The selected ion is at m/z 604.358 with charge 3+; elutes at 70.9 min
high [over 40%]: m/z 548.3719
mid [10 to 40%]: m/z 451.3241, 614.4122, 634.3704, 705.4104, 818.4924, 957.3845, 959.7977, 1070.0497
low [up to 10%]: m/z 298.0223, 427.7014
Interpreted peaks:
- 451.3241: y1
- 548.3719: y2
- 634.3704: b3
- 705.4104: b4
- 818.4924: b5
First choice: [TMTpro]-DLTALSNMLPK[TMTpro] [0.99]
Modified residues: a TMTpro tag on the N-terminus and a TMTpro tag on K11 | Monoisotopic mass: 1810.0520 Da | Intensity explained: 64% | Cleavages seen: 5 of 10 | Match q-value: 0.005 | Measured neutral mass: 1810.052 Da

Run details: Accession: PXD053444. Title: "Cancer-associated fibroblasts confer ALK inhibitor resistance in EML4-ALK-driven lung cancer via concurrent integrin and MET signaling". The sample derives from Homo sapiens. The study asks how cancer-associated fibroblasts make EML4-ALK-driven non-small cell lung cancer cells resistant to ALK kinase inhibitors. Cell-type-specific labelling with amino acid precursors (CTAP) was combined with TMTpro 16-plex expression proteomics to compare cancer cells in monoculture and in coculture with fibroblasts, treated with vehicle (DMSO) or an ALK inhibitor, with 4 replicates each. All runs here are high-pH fractions of one multiplexed pool. Sample details: run type: fraction series; extract: whole proteome (no phospho-enrichment); tmt channels: vehicle (DMSO) or ALK inhibitor (AL1), monoculture or coculture with fibroblasts, 4 replicates each; fraction: 01. Digested with trypsin. The instrument was Q Exactive.